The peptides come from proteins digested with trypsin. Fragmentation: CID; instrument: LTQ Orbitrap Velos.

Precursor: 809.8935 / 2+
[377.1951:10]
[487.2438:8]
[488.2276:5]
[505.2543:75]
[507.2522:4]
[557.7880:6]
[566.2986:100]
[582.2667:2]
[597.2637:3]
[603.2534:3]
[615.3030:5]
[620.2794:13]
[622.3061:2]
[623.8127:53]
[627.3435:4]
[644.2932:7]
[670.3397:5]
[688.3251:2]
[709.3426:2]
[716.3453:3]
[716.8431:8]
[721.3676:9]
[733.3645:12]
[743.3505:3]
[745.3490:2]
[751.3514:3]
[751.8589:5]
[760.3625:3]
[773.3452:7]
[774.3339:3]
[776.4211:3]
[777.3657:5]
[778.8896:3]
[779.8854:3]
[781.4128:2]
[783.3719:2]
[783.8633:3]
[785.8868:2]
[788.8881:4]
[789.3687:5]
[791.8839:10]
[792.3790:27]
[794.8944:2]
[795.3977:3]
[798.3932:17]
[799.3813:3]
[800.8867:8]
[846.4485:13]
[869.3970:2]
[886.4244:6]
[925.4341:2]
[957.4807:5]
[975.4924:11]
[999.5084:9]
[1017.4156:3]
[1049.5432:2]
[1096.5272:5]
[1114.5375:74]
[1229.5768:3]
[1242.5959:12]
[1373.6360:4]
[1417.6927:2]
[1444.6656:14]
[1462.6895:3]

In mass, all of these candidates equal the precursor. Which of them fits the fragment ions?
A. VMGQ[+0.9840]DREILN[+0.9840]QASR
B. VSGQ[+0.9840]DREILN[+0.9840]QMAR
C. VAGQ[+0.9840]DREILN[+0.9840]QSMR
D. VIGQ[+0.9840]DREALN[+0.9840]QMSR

VSGQ[+0.9840]DREILN[+0.9840]QMAR, option B.

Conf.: confident
Interpreted peaks:
377.20	y3
505.25	y4
620.28	y5
733.36	y6
846.45	y7
975.49	y8
566.30	y9++
623.81	y10++
688.33	y11++
716.84	y12++
760.36	y13++
644.29	b6
773.35	b7
886.42	b8
999.51	b9
1114.54	b10
1242.60	b11
1373.64	b12
1444.67	b13
487.24	y4-H2O
488.23	y4-NH3
603.25	y5-NH3
716.35	y6-NH3
957.48	y8-H2O
557.79	y9-NH3++
1229.58	y10-NH3
615.30	y10-NH3++
751.35	y13-H2O++
869.40	b8-NH3
1096.53	b10-H2O
745.35	a7
800.89	precursor-H2O++
751.86	y13-H2O++ 13C